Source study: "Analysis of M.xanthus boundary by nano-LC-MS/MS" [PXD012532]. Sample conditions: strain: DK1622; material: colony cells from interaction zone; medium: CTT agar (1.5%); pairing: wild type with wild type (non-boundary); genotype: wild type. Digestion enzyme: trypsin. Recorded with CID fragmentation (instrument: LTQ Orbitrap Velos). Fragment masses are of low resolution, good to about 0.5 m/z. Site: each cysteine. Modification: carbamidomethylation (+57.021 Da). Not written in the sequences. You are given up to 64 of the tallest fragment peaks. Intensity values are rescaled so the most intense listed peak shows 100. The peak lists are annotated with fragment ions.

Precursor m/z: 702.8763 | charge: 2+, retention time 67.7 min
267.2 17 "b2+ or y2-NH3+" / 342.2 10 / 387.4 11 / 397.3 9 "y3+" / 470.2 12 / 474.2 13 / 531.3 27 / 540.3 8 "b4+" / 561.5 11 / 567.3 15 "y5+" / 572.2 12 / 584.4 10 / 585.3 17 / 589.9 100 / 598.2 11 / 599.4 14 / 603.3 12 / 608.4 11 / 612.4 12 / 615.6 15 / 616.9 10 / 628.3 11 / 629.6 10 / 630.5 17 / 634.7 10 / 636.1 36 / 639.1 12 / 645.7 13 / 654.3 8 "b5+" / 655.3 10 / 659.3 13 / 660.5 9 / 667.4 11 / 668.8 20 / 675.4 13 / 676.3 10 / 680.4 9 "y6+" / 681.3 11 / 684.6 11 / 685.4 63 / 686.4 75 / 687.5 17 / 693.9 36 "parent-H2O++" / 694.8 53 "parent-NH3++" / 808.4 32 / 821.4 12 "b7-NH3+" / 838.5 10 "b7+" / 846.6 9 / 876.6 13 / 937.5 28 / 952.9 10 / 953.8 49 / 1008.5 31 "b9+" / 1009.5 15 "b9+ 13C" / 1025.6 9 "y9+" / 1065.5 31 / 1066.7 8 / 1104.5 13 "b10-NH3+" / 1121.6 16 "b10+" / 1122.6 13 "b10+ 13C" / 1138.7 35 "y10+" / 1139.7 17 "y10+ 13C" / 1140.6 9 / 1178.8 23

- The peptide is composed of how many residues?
  It has 12 residues.

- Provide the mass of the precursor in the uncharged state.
  With 1.00728 as the proton mass, (m/z − 1.00728) × 2 = 1403.738 Da.

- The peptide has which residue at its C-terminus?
  That is lysine (K).

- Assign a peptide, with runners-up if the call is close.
  HELCNALGILHK, probability 99%